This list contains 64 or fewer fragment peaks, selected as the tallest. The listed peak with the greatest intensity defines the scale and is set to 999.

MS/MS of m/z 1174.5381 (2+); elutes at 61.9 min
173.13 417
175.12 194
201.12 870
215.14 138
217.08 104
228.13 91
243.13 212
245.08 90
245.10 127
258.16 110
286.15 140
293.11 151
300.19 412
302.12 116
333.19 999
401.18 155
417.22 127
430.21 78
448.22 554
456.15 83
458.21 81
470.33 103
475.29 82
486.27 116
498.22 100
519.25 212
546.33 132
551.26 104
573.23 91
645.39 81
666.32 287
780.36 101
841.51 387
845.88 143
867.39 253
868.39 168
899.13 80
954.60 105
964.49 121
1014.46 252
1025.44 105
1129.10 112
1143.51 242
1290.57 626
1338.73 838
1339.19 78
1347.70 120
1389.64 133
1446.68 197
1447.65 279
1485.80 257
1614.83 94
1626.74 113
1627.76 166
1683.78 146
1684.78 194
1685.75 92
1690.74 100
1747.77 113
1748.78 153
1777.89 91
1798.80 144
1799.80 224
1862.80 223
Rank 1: TVVWN(deam)GPM(ox)GVFEFSNFAN(deam)GTR (confidence 95%)
Mods: deamidation on N5, oxidation on M8 and deamidation on N18 | Elemental formula: C106H150N26O33S | Theoretical neutral mass: 2347.0579 Da | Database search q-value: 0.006 | Protein: Phosphoglycerate kinase (pgk, A3DBQ0) | Protein's organism: Acetivibrio thermocellus | Order not shown by the fragments: T1-V2, P7-G9, G19-T20
Peak labels:
333.19 y_3
201.12 b_2
1290.57 y_11
448.22 y_4
173.13 a_2
300.19 b_3
666.32 y_6
867.39 y_8
1014.46 y_9
1143.51 y_10
1799.80 y_17-CH4SO iso1
1862.80 y_17
519.25 y_5
175.12 y_1
1684.78 y_16-CH4SO iso1
1627.76 y_15-CH4SO iso1
401.18 internal-VWN(deam)
1748.78 y_16 iso1
1683.78 y_16-CH4SO
1798.80 y_17-CH4SO
845.88 y_15++
286.15 internal-VW
1389.64 y_12
245.10 internal-PM(ox)
302.12 internal-GPM(ox)
486.27 b_4
1747.77 y_16
1626.74 y_15-CH4SO
258.16 internal-VW-CO
780.36 y_7
1690.74 y_15
458.21 internal-VWN(deam)G

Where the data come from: The sample: organism: SEM1b microbial consortium (Ruminiclostridium thermocellum, Coprothermobacter proteolyticus, Methanothermobacter thermautotrophicus and others); material: cells from culture; medium: spruce cellulose medium; time: 23 h. Proteins were subjected to digestion with trypsin. The spectra come from Q Exactive, and fragmentation was by HCD.